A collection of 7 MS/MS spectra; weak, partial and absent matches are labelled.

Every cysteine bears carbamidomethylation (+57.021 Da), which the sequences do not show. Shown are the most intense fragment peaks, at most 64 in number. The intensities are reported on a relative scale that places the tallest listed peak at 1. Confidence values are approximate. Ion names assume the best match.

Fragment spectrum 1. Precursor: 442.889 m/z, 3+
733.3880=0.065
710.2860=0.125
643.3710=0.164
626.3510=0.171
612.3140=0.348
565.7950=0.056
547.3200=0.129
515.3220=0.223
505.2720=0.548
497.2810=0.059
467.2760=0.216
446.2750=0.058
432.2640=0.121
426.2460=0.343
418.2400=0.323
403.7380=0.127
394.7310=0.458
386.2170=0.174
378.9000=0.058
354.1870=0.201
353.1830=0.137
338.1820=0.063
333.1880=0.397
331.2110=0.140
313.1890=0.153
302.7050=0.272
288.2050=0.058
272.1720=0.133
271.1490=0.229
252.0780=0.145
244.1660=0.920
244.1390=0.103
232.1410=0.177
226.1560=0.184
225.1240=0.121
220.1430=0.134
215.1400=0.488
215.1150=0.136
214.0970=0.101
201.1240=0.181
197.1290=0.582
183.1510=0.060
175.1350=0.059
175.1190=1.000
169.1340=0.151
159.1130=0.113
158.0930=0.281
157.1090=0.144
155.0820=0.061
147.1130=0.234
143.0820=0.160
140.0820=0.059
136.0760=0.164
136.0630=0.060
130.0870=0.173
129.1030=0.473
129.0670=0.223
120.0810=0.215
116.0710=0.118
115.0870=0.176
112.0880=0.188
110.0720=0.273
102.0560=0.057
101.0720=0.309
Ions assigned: {"175.1190": "y1 +R", "333.1880": "y3 +SA", "446.2750": "y4 +L", "547.3200": "y5 +T", "271.1490": "b2 +RN", "157.1090": "y1-H2O", "158.0930": "y1-NH3", "354.1870": "b3-H3PO4", "467.2760": "b4-H3PO4", "112.0880": "imm R-NH3"}
What it could be:
1) RNT[Phospho]ITNTLSAR (prob. 65%)
2) RNTIT[Phospho]NTLSAR (prob. 35%)

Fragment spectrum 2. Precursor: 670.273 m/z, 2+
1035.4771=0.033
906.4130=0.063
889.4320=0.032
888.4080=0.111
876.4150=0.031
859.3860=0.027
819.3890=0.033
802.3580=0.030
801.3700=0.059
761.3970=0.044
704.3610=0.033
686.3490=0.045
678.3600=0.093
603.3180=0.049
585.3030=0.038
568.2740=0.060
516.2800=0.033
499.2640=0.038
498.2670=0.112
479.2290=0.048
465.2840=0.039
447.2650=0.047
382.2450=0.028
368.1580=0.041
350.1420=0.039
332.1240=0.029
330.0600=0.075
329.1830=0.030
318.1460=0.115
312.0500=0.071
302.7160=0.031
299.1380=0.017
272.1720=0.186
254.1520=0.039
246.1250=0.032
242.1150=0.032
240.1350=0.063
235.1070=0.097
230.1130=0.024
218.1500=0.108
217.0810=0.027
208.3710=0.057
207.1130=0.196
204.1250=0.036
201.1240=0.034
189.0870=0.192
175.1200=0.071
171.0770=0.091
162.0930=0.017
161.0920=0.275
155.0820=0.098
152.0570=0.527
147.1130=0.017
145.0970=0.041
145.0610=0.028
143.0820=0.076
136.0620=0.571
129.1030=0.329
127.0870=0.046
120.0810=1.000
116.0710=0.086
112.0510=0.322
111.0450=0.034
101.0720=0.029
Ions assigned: {"218.1500": "y2 +KA", "447.2650": "y4 +TQ", "189.0870": "b2 +TS", "201.1240": "y2-NH3", "329.1830": "y3-NH3", "516.2800": "y5-H3PO4", "603.3180": "y6-H3PO4", "704.3610": "y7-H3PO4", "819.3890": "y8-H3PO4", "906.4130": "y9-H3PO4", "171.0770": "b2-H2O", "318.1460": "b3-H2O", "161.0920": "a2", "101.0720": "imm Q", "120.0810": "imm F"}
What it could be:
1) TSFSDTSS[Phospho]TQKA (prob. 55%)
2) TSFSDTS[Phospho]STQKA (prob. 25%)
3) TSFSDTSST[Phospho]QKA (prob. 5%)
4) TSFSDT[Phospho]SSTQKA (prob. 5%)

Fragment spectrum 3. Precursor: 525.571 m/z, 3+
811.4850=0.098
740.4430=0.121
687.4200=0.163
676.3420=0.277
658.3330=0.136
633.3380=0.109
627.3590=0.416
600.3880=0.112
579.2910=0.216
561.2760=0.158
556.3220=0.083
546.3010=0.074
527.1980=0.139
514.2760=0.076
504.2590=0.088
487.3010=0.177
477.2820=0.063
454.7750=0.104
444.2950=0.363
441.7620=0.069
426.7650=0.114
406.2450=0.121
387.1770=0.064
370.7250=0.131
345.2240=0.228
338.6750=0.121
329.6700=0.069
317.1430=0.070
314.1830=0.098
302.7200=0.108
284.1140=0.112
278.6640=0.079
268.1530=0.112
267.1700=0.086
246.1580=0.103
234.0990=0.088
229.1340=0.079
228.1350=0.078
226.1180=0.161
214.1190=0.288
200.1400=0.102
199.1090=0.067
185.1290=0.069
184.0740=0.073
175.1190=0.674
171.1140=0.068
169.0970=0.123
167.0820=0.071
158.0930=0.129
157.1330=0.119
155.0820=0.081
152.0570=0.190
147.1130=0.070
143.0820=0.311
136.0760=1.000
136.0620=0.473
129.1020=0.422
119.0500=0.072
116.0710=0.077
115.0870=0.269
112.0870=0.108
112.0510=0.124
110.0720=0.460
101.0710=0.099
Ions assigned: {"175.1190": "y1 +R", "246.1580": "y2 +A", "345.2240": "y3 +V", "444.2950": "y4 +V", "600.3880": "y6 +GV", "687.4200": "y7 +S", "200.1400": "b2 +KA", "184.0740": "b3(2+) +S[Phospho]", "158.0930": "y1-NH3", "229.1340": "y2-NH3", "101.0710": "imm Q", "112.0870": "imm R-NH3"}
What it could be:
1) KAS[Phospho]QS[Phospho]PESGVVVAR (prob. 95%)

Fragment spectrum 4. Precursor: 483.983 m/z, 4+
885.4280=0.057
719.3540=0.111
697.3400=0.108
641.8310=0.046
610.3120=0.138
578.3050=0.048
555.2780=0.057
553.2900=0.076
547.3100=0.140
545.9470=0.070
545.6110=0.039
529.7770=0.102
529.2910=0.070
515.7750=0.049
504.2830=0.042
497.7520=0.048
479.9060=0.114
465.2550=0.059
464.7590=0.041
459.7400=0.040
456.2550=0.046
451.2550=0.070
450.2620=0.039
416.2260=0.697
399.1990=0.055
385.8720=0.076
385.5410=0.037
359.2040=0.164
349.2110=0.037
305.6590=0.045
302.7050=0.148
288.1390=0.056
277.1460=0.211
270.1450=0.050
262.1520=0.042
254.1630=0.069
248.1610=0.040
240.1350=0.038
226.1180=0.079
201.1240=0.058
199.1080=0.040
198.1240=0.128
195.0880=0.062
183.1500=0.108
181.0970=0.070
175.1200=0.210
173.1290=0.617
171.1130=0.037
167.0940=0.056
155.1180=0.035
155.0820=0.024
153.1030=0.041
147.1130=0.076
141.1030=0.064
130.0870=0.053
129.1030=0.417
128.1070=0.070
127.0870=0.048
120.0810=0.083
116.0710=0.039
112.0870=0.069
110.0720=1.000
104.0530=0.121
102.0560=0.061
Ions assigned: {"175.1200": "y1 +R", "262.1520": "y2 +S", "359.2040": "y3 +P", "416.2260": "y4 +G", "553.2900": "y5 +H", "277.1460": "y5(2+)", "610.3120": "y6 +G", "305.6590": "y6(2+)", "697.3400": "y7 +S", "719.3540": "y14(2+)", "479.9060": "y14(3+)", "201.1240": "b2 +SI", "399.1990": "y4-NH3", "270.1450": "b3-H3PO4", "504.2830": "b10-H3PO4(2+)", "641.8310": "b13-H3PO4(2+)", "173.1290": "a2", "127.0870": "int(GP-CO)", "155.0820": "int(GP)", "167.0940": "int(GH-CO)", "195.0880": "int(GH)", "254.1630": "int(PR)", "104.0530": "imm M", "110.0720": "imm H", "112.0870": "imm R-NH3"}
What it could be:
1) SIS[Phospho]KPRPATSMSGHGPSR (prob. 75%)
2) S[Phospho]ISKPRPATSMSGHGPSR (prob. 10%)
3) SISKPRPATS[Phospho]MSGHGPSR (prob. 5%)
4) SISKPRPAT[Phospho]SMSGHGPSR (prob. 5%)

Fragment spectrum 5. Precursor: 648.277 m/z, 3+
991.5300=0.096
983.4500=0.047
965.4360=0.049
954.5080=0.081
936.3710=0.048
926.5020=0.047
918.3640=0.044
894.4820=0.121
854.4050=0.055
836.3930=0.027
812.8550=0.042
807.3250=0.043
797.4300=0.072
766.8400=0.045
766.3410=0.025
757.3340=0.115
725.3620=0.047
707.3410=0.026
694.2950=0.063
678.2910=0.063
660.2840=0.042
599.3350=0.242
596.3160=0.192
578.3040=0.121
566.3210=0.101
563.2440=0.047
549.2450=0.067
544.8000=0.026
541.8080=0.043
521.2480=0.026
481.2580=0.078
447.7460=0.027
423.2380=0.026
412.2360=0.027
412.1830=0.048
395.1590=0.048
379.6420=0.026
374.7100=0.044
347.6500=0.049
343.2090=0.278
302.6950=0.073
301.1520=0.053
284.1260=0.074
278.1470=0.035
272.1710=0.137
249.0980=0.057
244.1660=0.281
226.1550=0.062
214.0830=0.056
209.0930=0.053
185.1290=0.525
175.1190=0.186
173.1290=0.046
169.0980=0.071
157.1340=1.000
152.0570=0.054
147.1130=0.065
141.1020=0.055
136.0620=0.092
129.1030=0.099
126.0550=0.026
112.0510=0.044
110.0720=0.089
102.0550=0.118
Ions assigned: {"175.1190": "y1 +R", "343.2090": "y3 +PA", "694.2950": "y6 +PSS[Phospho]", "347.6500": "y6(2+)", "185.1290": "b2 +AL", "596.3160": "y6-H3PO4", "725.3620": "y7-H3PO4", "854.4050": "y8-H3PO4", "983.4500": "y9-H3PO4", "766.3410": "y14-H3PO4(2+)", "707.3410": "b7-H2O", "157.1340": "a2", "141.1020": "int(PA-CO)", "169.0980": "int(PA)", "284.1260": "int(PAD)", "412.1830": "int(PADQ)", "549.2450": "int(PADQH)", "102.0550": "imm E", "110.0720": "imm H", "766.8400": "y14-H3PO4(2+)+i"}
What it could be:
1) ALEPADQHEEEPSS[Phospho]PAR (prob. 85%)
2) ALEPADQHEEEPS[Phospho]SPAR (prob. 15%)

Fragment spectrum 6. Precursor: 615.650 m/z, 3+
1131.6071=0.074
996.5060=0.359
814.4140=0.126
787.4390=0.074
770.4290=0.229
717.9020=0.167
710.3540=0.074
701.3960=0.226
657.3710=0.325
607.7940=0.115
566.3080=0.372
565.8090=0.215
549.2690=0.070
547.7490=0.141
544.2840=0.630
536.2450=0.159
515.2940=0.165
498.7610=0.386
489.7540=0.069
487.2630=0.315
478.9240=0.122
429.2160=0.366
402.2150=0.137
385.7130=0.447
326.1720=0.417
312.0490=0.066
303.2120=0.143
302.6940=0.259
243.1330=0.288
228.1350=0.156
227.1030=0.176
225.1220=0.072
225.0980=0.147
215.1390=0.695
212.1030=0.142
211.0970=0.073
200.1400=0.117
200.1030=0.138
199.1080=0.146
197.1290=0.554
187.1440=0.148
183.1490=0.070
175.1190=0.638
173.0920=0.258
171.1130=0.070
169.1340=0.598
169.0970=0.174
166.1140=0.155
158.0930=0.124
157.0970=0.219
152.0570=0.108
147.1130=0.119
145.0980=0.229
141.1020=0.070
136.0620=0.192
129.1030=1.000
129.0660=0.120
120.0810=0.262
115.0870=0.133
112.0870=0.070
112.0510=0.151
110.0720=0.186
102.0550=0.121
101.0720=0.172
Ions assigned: {"175.1190": "y1 +R", "487.2630": "y5", "544.2840": "y6 +G", "657.3710": "y7 +L", "157.0970": "b2 +GV", "158.0930": "y1-NH3", "129.1030": "a2", "212.1030": "int(GPG)", "101.0720": "imm Q", "112.0870": "imm R-NH3"}
What it could be:
1) GVSS[Phospho]PVRQPSLLGPGSAR (prob. 65%)
2) GVS[Phospho]SPVRQPSLLGPGSAR (prob. 20%)

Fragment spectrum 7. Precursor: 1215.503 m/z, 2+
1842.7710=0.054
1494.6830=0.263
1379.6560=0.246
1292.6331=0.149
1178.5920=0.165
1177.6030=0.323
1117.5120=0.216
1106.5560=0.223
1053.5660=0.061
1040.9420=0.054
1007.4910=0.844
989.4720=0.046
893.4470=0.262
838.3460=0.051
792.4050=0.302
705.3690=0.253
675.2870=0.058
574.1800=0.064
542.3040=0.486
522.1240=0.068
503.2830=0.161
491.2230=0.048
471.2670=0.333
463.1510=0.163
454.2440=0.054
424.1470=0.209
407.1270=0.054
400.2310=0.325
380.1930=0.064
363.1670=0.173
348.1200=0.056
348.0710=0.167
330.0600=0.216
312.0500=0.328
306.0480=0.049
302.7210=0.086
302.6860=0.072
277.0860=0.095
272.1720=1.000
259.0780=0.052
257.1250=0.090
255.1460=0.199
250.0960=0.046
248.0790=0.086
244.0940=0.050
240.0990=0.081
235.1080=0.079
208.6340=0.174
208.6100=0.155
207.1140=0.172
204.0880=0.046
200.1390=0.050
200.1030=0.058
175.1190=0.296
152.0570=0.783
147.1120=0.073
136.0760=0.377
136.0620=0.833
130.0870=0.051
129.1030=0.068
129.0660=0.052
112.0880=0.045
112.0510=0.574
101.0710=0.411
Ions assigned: {"175.1190": "y1 +R", "272.1720": "y2 +P", "400.2310": "y3 +Q", "471.2670": "y4 +A", "542.3040": "y5 +A", "705.3690": "y6 +Y", "792.4050": "y7 +S", "893.4470": "y8 +T", "1007.4910": "y9 +N", "1106.5560": "y10 +V", "1177.6030": "y11 +A", "1292.6331": "y12 +D", "1379.6560": "y13 +S", "1494.6830": "y14 +D", "235.1080": "b2 +YA", "363.1670": "b3 +Q", "491.2230": "b4 +Q", "255.1460": "y2-NH3", "454.2440": "y4-NH3", "989.4720": "y9-H2O", "207.1140": "a2", "200.1030": "int(AQ)", "257.1250": "int(QQ)", "101.0710": "imm Q", "112.0880": "imm R-NH3", "136.0760": "imm Y"}
What it could be:
1) YAQQS[Phospho]DYDSDAVNTSYAAQPR (prob. 95%)

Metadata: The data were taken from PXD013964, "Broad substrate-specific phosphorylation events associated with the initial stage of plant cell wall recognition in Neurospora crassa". The specimen is from Neurospora crassa. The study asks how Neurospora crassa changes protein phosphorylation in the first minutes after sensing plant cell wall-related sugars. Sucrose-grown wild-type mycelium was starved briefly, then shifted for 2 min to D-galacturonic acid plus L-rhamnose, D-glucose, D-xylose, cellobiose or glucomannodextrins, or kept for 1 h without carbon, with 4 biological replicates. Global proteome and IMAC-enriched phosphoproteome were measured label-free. The protease used was trypsin. The data come from Q Exactive.